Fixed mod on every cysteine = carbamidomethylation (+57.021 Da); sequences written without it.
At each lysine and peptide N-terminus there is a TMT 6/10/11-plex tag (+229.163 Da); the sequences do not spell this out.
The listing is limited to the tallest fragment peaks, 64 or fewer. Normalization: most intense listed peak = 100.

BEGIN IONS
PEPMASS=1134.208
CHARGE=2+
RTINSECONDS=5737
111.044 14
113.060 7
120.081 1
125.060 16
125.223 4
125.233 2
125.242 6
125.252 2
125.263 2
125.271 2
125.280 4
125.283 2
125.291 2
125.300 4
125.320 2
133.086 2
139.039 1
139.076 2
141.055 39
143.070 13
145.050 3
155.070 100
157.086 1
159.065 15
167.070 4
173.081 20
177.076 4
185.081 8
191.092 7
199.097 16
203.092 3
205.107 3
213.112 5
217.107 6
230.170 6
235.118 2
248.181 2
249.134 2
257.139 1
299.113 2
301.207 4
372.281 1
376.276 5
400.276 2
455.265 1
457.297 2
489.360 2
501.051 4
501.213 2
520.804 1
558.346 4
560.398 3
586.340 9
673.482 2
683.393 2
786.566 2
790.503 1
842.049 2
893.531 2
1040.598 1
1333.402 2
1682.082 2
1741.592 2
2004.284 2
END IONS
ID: AVGEPPLFLAASVLLALK
Conf.: 90%
Lower-ranked matches: n/a
Modifications: only the fixed ones; Chemical formula: C103[13C]8H185N21[15N]2O26; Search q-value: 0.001; Neutral mass: 2266.401 Da; Residues the ladder does not order: P6-L7, L9-V13
Explained peaks: immonium F (120.081); cleaved tag (230.170); b1 (301.207); a2 (372.281); y1 (376.276); b2 (400.276); b3 (457.297); y2 (489.360); a4 (558.346); y3 (560.398); b4 (586.340); y4 (673.482); b5 (683.393); y5 (786.566); b7 (893.531); b8 (1040.598); y14 (1682.082)

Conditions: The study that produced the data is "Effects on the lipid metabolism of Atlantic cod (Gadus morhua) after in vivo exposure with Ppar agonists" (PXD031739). Organism: Gadus morhua. The sample: material: liver. Proteins were cut into peptides with trypsin. The spectra come from Q Exactive, and fragmentation was by HCD.